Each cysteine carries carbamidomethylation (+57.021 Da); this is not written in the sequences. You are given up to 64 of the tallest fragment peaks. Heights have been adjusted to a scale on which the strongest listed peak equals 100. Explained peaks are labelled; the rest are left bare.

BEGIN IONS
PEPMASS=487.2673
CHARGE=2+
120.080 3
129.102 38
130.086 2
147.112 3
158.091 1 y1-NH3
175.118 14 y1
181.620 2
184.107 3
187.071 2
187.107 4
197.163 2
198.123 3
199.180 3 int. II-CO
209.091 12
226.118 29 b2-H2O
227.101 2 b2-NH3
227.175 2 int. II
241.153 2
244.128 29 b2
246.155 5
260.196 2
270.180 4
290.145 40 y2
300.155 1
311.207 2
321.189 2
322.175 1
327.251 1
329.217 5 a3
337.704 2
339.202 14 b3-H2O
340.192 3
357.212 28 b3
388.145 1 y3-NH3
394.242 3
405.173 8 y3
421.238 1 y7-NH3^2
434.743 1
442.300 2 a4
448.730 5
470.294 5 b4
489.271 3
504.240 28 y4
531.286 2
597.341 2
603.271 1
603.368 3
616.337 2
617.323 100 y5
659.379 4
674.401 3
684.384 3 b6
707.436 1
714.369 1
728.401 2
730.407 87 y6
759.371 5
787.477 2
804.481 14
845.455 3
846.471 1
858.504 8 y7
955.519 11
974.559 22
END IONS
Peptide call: DKIIVN(+0.98)DR, 0.99
Modified residues: deamidation on N6 | Monoisotopic mass: 972.5240 Da | Error: -4.1 ppm | Matched intensity: 68% | Cleavages seen: 7 of 7 | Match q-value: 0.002 | From protein: RNA-splicing ligase RtcB homolog (RTCB, Q9Y3I0) | Protein positions: 284-291 | Species: Homo sapiens | Neutral mass: 972.520 Da

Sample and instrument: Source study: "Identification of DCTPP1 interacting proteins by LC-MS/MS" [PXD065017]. In terms of species, the sample is from Homo sapiens. Conditions of this sample: strain: HTR-8/SVneo; material: cell lysate; treatment: anti-HA immunoprecipitation; extract: anti-HA immunoprecipitate, in-gel tryptic digest. Digestion protease: trypsin. The instrument was Orbitrap Eclipse. Peaks come from MaxQuant's processed lists, in which most multiply charged fragments are given as 1+.